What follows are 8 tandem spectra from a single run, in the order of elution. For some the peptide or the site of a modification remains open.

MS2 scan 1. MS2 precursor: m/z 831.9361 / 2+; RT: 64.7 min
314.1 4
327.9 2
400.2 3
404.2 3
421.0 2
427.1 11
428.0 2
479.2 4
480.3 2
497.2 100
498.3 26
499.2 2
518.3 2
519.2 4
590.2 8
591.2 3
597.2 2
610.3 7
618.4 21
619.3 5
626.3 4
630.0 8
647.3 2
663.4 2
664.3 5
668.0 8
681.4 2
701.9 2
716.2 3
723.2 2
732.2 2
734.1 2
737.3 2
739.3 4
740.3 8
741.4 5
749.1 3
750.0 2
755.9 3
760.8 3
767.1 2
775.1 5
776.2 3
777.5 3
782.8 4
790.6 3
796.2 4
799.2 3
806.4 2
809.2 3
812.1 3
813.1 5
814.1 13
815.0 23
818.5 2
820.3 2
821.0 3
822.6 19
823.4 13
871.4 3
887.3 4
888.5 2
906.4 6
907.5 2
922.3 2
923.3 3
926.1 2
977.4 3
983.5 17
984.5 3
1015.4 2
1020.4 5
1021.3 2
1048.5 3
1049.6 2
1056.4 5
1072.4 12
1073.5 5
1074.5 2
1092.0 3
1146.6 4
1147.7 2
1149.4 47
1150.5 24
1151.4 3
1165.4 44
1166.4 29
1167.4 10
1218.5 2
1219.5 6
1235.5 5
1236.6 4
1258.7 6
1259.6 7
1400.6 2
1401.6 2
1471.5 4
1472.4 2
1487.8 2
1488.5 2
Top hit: QFGAPLAAFQINQEK as its M+1 isotope
How sure: 25%
Close rivals: QFGAPLAAFQLNQEK as its M+1 isotope - 25%
I/L variants: identical fragment masses.
Peak annotations for the first candidate: 518.3 = y4 | 597.2 = b6-NH3 | 739.3 = b8-NH3 | 822.6 = parent-H2O 2+ | 906.4 = y7 | 907.5 = y7 iso1 | 977.4 = y8 | 1048.5 = y9 | 1049.6 = y9 iso1

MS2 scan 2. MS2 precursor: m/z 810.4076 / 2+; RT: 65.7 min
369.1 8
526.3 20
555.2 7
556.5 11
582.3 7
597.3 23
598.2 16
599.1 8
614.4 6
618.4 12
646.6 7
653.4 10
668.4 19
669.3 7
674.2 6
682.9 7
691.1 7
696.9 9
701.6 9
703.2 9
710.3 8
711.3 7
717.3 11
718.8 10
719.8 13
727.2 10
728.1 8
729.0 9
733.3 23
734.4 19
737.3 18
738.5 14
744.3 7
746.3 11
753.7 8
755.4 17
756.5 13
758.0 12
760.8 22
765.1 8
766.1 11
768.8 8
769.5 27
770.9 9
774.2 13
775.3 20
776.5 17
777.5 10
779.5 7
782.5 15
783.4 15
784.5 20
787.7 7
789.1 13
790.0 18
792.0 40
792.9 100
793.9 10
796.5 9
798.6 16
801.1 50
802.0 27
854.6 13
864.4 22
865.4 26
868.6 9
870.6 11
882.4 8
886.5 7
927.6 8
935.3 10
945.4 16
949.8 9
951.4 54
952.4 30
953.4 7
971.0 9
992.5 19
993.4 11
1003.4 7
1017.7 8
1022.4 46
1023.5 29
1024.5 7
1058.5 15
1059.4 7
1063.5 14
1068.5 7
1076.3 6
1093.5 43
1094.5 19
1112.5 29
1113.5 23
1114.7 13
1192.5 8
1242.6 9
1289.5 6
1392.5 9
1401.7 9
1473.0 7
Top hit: LLADLAASMDDGDIAK as its M+1 isotope
How sure: 99%
Share of listed intensity explained: 31%
Order not shown by the fragments: A3-L5, D11-I14, A15-K16
Peak annotations: 526.3 = b5 | 597.3 = b6 | 618.4 = y6 | 668.4 = b7 | 669.3 = b7 iso1 | 696.9 = y14 2+ | 733.3 = y7 | 744.3 = y15-H2O 2+ | 755.4 = b8 | 801.1 = parent-H2O 2+ | 864.4 = y8 | 886.5 = b9 | 951.4 = y9 | 952.4 = y9 iso1 | 1022.4 = y10 | 1023.5 = y10 iso1 | 1076.3 = y11-NH3 | 1093.5 = y11 | 1094.5 = y11 iso1 | 1392.5 = y14 | 1401.7 = b14

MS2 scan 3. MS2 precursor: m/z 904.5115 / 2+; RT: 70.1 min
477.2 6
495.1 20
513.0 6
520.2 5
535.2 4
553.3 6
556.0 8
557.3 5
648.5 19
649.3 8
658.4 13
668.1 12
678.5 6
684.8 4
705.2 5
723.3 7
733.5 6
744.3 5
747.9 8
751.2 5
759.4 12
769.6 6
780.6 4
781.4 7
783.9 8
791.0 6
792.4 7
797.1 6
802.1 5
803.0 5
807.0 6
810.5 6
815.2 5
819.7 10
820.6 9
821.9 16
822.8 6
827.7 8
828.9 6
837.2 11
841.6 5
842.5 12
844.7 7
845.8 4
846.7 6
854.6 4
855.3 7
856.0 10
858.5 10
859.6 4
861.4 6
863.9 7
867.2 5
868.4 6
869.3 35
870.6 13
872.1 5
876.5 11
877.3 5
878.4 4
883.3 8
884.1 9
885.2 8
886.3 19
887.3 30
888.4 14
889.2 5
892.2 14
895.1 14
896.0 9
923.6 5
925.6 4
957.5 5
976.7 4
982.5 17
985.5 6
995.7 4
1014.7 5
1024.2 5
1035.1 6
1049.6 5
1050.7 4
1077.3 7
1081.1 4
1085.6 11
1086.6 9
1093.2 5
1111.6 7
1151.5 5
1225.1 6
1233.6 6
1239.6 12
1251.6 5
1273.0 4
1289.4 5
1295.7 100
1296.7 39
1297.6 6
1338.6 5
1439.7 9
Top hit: GIGN[Deamidated]GIPIGAVVTTPEIAK
How sure: 95%
Share of listed intensity explained: 31%
Order not shown by the fragments: G1-I2, G3-I6, P7-I8, G9-A10, P15-K19
Peak annotations: 495.1 = b6-H2O | 557.3 = y5 | 648.5 = y13 2+ | 658.4 = y6 | 723.3 = b8 | 759.4 = y7 | 819.7 = y17 2+ | 858.5 = y8 | 859.6 = y8 iso1 | 957.5 = y9 | 1049.6 = b12 | 1050.7 = b12 iso1 | 1085.6 = y11 | 1086.6 = y11 iso1 | 1233.6 = b14-H2O | 1251.6 = b14 | 1295.7 = y13 | 1296.7 = y13 iso1

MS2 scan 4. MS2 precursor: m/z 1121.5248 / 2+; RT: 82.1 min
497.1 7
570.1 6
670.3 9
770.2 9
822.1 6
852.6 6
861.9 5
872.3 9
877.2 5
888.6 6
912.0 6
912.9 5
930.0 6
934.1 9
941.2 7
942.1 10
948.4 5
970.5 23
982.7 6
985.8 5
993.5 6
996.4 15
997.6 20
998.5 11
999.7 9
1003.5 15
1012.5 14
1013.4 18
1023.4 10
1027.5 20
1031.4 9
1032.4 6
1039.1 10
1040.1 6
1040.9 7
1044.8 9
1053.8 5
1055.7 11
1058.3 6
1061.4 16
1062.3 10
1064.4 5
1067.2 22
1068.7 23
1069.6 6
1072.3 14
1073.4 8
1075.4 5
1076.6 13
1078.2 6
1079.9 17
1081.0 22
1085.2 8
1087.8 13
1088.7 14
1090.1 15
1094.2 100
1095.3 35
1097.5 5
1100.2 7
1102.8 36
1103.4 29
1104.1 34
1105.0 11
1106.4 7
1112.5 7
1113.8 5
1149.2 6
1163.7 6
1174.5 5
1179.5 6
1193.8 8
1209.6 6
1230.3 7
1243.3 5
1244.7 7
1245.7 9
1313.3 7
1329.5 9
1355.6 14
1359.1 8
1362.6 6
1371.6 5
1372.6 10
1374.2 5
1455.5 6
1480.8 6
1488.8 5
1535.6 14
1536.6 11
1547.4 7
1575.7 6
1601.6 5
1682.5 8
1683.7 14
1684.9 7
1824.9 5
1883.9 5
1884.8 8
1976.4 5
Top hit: STGISLFYQM[Oxidation]TPESLEMYK as its M+1 isotope
How sure: 90%
Share of listed intensity explained: 13%
Order not shown by the fragments: S1-I4, S5-L6, P12-E13, S14-L15, E16-K19
Peak annotations: 570.1 = y4 | 770.2 = y6 | 942.1 = y15 2+ | 996.4 = y8 | 997.6 = b9 | 998.5 = b9 iso1 | 1097.5 = y9 | 1245.7 = b11 | 1355.6 = y11-NH3 | 1372.6 = y11 | 1535.6 = y12 | 1536.6 = y12 iso1 | 1682.5 = y13

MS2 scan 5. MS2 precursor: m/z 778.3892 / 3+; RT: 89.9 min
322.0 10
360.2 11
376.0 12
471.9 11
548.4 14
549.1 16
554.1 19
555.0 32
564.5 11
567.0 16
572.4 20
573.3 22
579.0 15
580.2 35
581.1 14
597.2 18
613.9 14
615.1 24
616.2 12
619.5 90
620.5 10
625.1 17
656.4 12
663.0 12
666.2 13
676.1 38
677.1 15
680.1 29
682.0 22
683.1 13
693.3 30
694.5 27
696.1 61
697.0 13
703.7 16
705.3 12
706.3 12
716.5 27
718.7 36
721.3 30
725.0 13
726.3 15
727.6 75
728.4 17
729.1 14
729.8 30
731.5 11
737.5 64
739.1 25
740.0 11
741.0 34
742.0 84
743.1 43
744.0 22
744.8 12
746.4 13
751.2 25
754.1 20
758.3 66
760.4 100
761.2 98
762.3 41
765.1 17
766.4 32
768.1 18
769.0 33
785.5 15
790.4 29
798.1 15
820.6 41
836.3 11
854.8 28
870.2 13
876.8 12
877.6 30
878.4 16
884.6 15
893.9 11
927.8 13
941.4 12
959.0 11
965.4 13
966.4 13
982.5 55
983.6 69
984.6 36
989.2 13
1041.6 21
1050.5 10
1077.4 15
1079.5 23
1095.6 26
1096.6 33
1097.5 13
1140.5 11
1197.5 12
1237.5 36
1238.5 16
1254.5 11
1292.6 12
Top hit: YFNTVEVELPVYNAIEEFR as its M+1 isotope
How sure: 99%
Share of listed intensity explained: 23%
Order not shown by the fragments: Y1-E8, N13-A14
Peak annotations: 322.0 = y2 | 548.4 = b9 2+ | 580.2 = y4 | 581.1 = y4 iso1 | 619.5 = y10 2+ | 676.1 = y11 2+ | 693.3 = y5 | 727.6 = b12 2+ | 820.6 = b14 2+ | 836.3 = b7-NH3 | 876.8 = b15 2+ | 941.4 = b16 2+ | 965.4 = b8-NH3 | 982.5 = b8 | 1041.6 = y8 | 1079.5 = b18 2+ | 1095.6 = b9 | 1140.5 = y9 | 1237.5 = y10 | 1238.5 = y10 iso1

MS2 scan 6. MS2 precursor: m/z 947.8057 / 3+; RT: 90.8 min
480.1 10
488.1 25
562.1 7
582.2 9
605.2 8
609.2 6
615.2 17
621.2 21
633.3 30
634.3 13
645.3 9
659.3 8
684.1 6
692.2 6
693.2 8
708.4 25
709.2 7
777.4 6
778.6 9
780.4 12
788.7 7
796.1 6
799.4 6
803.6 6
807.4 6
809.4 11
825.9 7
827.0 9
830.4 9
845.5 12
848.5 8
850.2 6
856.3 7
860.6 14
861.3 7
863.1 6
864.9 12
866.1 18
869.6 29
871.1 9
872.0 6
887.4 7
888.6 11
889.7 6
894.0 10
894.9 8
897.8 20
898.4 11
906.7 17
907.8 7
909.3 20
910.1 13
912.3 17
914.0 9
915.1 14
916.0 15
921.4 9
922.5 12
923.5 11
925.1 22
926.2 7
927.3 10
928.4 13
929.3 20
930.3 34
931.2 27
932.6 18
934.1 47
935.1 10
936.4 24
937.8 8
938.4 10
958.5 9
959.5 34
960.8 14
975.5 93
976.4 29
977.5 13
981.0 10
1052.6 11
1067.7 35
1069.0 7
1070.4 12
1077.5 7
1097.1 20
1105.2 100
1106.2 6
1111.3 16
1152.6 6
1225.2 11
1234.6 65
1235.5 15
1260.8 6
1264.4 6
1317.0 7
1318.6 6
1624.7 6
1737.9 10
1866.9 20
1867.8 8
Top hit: VATFTLPDLPYDYGALEPAVSGEIM[Oxidation]R
How sure: 90%
Share of listed intensity explained: 38%
Order not shown by the fragments: V1-L6, P7-D8, Y11-G14, P18-A19, G22-I24, M25-R26
Peak annotations: 609.2 = y11 2+ | 621.2 = y5 | 633.3 = b6 | 634.3 = b6 iso1 | 708.4 = y6 | 709.2 = y6 iso1 | 777.4 = b14 2+ | 807.4 = y7 | 845.5 = b8 | 869.6 = b16 2+ | 894.0 = y16 2+ | 925.1 = b17-H2O 2+ | 934.1 = b17 2+ | 958.5 = b9 | 975.5 = y9 | 976.4 = y9 iso1 | 1067.7 = b20 2+ | 1105.2 = y20 2+ | 1111.3 = b21 2+ | 1152.6 = y21-H2O 2+ | 1260.8 = b24 2+ | 1624.7 = b15 | 1737.9 = b16 | 1866.9 = b17 | 1867.8 = b17 iso1

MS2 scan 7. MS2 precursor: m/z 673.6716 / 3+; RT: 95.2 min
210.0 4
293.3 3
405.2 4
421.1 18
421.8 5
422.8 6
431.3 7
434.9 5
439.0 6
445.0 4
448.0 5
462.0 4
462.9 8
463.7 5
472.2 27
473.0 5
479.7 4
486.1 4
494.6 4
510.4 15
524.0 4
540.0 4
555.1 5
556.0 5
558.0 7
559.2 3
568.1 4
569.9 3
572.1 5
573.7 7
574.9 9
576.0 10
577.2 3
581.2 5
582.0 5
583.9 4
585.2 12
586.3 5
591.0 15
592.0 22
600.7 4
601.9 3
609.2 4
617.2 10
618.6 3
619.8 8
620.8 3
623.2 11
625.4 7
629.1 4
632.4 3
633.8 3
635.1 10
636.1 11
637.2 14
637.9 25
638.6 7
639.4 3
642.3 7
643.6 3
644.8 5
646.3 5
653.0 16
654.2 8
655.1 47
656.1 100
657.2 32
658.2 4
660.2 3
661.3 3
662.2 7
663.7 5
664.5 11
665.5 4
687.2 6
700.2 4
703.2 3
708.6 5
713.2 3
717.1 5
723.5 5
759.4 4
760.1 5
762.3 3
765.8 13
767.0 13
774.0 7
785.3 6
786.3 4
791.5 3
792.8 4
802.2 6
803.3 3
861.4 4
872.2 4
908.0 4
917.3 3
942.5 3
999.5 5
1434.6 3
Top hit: EDGLASIVDVM[Oxidation]ASELPVEK as its M+1 isotope
How sure: 80%
Peak annotations: 472.2 = y4 | 510.4 = y9 2+ | 585.2 = y5 | 586.3 = y5 iso1 | 617.2 = y11 2+ | 653.0 = b13 2+ | 723.5 = y13 2+ | 767.0 = y14 2+ | 785.3 = b8 | 786.3 = b8 iso1 | 999.5 = b10

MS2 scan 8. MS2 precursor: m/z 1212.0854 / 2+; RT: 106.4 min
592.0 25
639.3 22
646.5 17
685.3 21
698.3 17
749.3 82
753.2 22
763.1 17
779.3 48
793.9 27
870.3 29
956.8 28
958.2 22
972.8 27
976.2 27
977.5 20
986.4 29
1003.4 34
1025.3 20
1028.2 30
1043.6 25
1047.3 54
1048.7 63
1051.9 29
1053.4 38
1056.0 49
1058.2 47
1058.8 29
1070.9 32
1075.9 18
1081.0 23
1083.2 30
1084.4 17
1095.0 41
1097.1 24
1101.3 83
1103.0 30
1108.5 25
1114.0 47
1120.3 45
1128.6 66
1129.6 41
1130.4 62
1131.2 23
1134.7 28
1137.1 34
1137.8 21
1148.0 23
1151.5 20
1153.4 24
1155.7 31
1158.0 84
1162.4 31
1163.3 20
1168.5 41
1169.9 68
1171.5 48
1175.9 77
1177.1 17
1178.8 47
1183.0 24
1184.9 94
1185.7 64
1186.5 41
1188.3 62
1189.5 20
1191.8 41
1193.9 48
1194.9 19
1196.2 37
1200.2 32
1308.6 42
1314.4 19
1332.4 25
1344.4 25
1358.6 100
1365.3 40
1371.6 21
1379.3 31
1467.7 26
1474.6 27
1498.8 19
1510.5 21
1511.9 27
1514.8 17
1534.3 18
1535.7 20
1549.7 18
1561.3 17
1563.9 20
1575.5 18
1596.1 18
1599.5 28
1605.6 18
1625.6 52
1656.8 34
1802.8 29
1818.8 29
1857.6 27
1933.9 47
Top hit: GVDLDALLDMSTDDLVQMFPAR as its M+1 isotope
How sure: 55%
Peak annotations: 749.3 = y6 | 779.3 = b8-H2O | 1025.3 = b10-H2O | 1043.6 = b10 | 1075.9 = y19 2+ | 1130.4 = b11 | 1131.2 = b11 iso1 | 1183.0 = y21 2+ | 1379.3 = y12 | 1510.5 = y13 | 1625.6 = y14

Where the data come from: Protein digestion was performed with trypsin. Fragmentation type: CID. Fragment tolerance: 0.5 m/z.